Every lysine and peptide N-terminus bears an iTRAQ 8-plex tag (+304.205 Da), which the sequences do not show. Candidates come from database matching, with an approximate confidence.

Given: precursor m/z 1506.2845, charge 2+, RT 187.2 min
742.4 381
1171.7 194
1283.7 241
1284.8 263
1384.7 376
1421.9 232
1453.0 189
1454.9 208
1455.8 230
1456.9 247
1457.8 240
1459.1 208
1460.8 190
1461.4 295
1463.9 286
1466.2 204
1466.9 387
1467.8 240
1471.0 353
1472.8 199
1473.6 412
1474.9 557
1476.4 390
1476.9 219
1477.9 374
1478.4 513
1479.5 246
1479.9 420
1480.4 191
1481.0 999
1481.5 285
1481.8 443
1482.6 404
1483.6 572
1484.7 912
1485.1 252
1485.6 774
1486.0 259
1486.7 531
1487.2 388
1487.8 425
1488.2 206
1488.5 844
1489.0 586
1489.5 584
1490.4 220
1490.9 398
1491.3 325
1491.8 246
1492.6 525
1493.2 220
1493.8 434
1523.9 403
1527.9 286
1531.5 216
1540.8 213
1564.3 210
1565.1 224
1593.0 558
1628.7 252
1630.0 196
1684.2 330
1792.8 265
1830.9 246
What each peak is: y7 742.4 | y12 1283.7 | y14 1486.0 | b10 1384.7 | b11 1455.8 | b11 M+1 1456.9
Top candidate: VAGTWYSLAMAASDISLLDAQSAPLR (60%)

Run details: Sample origin: Homo sapiens. The peptides come from proteins digested with trypsin. Spectra from Orbitrap Fusion ETD, fragmentation method CID. Expect fragment mass errors of up to 0.5 m/z.